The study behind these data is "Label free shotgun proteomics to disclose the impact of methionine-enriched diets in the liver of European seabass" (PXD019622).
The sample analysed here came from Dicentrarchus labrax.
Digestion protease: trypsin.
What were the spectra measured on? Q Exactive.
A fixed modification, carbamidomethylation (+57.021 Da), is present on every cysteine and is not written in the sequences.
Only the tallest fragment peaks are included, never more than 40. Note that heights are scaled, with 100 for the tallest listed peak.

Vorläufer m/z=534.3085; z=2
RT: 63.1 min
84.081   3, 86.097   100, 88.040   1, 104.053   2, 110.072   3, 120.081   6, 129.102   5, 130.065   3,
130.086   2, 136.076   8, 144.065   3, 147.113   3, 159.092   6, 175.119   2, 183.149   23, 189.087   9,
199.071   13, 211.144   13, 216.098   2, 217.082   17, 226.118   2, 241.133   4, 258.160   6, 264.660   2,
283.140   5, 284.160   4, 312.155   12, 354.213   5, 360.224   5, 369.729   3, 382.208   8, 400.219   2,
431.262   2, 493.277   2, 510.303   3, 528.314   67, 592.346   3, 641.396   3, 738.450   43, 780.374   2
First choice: DTIPIPAGGVK, probability 0.99
Calculated mass: 1066.6023 Da
Matched intensity: 85%
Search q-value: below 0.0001
Protein match: phosphoenolpyruvate carboxykinase (GTP) (pck2, A0A8C4DW15)
Protein positions: 129-139
Protein's organism: Dicentrarchus labrax
Residues the ladder does not order: D1-T2, G8-V10
Annotated peaks: immonium K-NH3 (84.081) | immonium L/I (86.097) | a1 (88.040) | y1-H2O (129.102) | y1-NH3 (130.086) | y1 (147.113) | int. IP-CO (183.149) | a2 (189.087) | b2-H2O (199.071) | int. IP (211.144) | b2 (217.082) | int. PAG (226.118) | y6^2 (264.660) | int. PAGG (283.140) | b3-H2O (312.155) | y4 (360.224) | y8^2 (369.729) | int. PAGGV (382.208) | y5 (431.262) | int. PIPAGG (493.277) | y6 (528.314) | y7 (641.396) | y8 (738.450)